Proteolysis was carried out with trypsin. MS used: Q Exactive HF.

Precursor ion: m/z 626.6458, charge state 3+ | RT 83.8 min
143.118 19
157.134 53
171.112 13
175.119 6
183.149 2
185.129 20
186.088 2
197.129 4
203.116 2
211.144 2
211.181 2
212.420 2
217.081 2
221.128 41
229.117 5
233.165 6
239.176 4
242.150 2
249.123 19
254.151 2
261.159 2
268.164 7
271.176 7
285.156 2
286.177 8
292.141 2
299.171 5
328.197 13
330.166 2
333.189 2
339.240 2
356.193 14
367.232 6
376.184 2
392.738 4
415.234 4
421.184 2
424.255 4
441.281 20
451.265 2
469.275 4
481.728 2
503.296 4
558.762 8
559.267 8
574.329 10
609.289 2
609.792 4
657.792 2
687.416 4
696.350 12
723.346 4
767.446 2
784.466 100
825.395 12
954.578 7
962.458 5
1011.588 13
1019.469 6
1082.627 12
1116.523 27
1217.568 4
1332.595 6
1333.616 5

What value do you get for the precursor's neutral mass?
1876.916 Da, where the mass equals 3 times (m/z − 1.00728).

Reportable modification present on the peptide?
No reportable modification.

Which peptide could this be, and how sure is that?
AITFIDTPGHEAFTAMR
Reliability: high
Runners-up: none

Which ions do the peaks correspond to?
175.119 -> y1; 696.350 -> y6; 825.395 -> y7; 962.458 -> y8; 481.728 -> y8++; 1019.469 -> y9; 1116.523 -> y10; 558.762 -> y10++; 1217.568 -> y11; 609.289 -> y11++; 1332.595 -> y12; 723.346 -> y13++; 185.129 -> b2; 286.177 -> b3; 657.792 -> y12-H2O++; 268.164 -> b3-H2O; 415.234 -> b4-H2O; 157.134 -> a2; 292.141 -> PGH internal; 330.166 -> IDT internal; 376.184 -> FID internal; 421.184 -> PGHE internal; 559.267 -> y10++ M+1
Probable co-eluting peptide: GIAGGLPLAAVTGR/2 at m/z 626.87, with 171.112 -> b2; 242.150 -> b3; 299.171 -> b4; 333.189 -> y3; 356.193 -> b5; 469.275 -> b6; 503.296 -> y5; 574.329 -> y6; 687.416 -> y7; 784.466 -> y8; 954.578 -> y10; 1011.588 -> y11; 1082.627 -> y12